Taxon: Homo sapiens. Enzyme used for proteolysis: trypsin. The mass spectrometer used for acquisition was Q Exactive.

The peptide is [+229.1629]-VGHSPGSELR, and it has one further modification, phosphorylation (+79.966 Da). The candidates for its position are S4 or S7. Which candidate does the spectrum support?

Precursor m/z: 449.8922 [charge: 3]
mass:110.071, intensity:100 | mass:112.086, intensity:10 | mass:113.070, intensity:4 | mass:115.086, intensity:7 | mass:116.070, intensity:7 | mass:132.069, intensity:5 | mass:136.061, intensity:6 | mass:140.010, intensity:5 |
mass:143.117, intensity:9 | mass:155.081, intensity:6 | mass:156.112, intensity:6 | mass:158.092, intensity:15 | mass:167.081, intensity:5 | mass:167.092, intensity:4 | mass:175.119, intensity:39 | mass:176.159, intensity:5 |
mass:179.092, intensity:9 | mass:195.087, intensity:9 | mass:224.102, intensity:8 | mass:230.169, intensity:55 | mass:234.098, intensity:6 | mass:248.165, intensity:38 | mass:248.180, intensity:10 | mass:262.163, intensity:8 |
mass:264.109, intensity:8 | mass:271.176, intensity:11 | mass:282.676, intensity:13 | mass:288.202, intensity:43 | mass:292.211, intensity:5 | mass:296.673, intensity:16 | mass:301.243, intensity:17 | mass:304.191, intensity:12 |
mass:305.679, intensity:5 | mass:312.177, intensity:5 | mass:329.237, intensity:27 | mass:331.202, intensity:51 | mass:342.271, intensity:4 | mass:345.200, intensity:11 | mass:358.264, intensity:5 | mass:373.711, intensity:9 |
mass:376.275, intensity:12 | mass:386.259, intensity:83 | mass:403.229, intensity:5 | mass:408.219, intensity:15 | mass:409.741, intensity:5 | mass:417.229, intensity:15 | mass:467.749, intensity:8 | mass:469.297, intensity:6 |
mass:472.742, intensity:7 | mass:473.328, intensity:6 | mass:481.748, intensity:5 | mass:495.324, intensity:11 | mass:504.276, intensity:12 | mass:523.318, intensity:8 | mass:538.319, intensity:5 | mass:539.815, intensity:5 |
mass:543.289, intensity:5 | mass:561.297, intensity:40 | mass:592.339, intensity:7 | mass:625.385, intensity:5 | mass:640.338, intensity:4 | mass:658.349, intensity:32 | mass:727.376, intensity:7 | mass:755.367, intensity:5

S4 is the site: [+229.1629]-VGHS[+79.9663]PGSELR. y4 at 504.276, y5 at 561.297 and y6 at 658.349 can be explained by S4 but not by S7.

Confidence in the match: 0.99
Fragment annotation: 110.071 (imm H); 386.259 (b2); 230.169 (tag ion); 288.202 (y2); 561.297 (y5); 175.119 (y1); 658.349 (y6); 329.237 (b1); 301.243 (a1); 296.673 (b4-H3PO4 2+); 417.229 (precursor-H3PO4 3+); 158.092 (y1-NH3); 504.276 (y4); 271.176 (y2-NH3); 495.324 (a3); 345.200 (b5-H3PO4 2+); 112.086 (imm R-NH3); 373.711 (b6-H3PO4 2+); 195.087 (internal GH); 262.163 (b3 2+); 523.318 (b3); 592.339 (b4-H3PO4); 727.376 (y7-H3PO4); 155.081 (internal PG); 481.748 (b8-H3PO4 2+); 543.289 (y5-H2O); 358.264 (a2); 640.338 (y6-H2O); 167.092 (internal GH-CO)